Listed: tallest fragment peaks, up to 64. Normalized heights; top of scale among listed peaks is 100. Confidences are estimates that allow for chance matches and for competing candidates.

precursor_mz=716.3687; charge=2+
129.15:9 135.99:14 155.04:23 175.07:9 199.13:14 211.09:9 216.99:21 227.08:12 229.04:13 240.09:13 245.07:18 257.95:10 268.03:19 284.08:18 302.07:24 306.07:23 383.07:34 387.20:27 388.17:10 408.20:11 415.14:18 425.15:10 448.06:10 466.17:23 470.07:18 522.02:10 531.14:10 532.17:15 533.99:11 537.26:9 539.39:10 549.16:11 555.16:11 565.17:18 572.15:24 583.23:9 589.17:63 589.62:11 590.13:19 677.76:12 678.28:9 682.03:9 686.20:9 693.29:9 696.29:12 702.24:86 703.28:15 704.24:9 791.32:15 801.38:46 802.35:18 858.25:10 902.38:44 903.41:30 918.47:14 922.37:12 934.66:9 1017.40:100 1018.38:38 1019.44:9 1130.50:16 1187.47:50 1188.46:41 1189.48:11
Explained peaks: 175.07: y1, 216.99: a2, 227.08: b2-H2O, 245.07: b2, 284.08: b3-H2O, 302.07: b3, 306.07: y2, 387.20: a4, 415.14: b4, 532.17: y4, 572.15: y5-NH3, 589.17: y5, 702.24: y6, 703.28: y6 isotope, 801.38: y7, 802.35: y7 isotope, 902.38: y8, 903.41: y8 isotope, 1017.40: y9, 1018.38: y9 isotope, 1130.50: y10, 1187.47: y11, 1188.46: y11 isotope
Match: FPGIDTVLGPEMR (0.99)
Elemental formula: C64H102N16O19S; Calculated monoisotopic mass: 1430.7228 Da; Explained intensity: 59%; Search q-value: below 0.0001; Protein's organism: Trichodesmium erythraeum; Residues whose order the peaks leave open: F1-P2, P10-E11

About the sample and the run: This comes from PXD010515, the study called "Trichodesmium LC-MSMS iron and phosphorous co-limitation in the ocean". Species sampled: Trichodesmium erythraeum IMS101. Proteolysis: trypsin. Mass spectrometer used: Orbitrap Fusion. Fragments were measured at unit resolution, so match them within 0.5 m/z.